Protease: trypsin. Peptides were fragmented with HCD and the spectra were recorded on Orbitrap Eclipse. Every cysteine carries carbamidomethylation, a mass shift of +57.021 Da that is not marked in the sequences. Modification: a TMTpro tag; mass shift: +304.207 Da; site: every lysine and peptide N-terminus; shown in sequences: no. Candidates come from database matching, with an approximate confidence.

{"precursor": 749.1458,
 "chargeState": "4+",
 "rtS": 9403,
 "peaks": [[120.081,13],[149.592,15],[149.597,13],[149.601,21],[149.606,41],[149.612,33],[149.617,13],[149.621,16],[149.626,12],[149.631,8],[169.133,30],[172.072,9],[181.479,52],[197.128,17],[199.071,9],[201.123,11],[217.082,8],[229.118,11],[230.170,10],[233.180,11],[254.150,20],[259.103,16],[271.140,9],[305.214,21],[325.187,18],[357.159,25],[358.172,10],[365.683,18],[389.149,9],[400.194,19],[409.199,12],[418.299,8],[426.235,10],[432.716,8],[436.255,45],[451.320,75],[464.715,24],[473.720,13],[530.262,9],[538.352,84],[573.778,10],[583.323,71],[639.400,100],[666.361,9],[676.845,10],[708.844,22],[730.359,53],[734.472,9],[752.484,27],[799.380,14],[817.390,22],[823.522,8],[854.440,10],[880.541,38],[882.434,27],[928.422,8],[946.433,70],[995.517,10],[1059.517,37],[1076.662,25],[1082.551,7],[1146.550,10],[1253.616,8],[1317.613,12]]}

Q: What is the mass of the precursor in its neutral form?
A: A neutral mass of 2992.554 Da follows from (m/z − 1.00728) × 4.

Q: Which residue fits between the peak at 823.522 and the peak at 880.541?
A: Here the gap is 57.019, a match for glycine (G) with its residue mass of 57.021.

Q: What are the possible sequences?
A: MFM[Oxidation]SELSGNVIDICPVGALTSK
Reliability: very high

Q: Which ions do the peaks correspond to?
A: immonium F (120.081), int PV-CO (169.133), int GN (172.072), int PV (197.128), int SE-H2O (199.071), int LS (201.123), int SE (217.082), int ID (229.118), int PVG (254.150), int SGN (259.103), int GNV (271.140), tag ion (305.214), int PVGA (325.187), int CPV (357.159), int SGNV (358.172), int DIC (389.149), b1 (436.255), y1 (451.320), y2 (538.352), b2 (583.323), y3 (639.400), b3-CH4SO (666.361), b3 (730.359), y4-H2O (734.472), y4 (752.484), b4-H2O (799.380), b4 (817.390), y5 (823.522), y6 (880.541), b5-CH4SO (882.434), b5-H2O (928.422), b5 (946.433), b6-CH4SO (995.517), b6 (1059.517), y8 (1076.662), b7-CH4SO (1082.551), b7 (1146.550), b9-CH4SO (1253.616), b9 (1317.613)

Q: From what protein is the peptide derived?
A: NADH-ubiquinone oxidoreductase 75 kDa subunit, mitochondrial (Ndufs1, Q91VD9, Mus musculus), residues 213 to 234.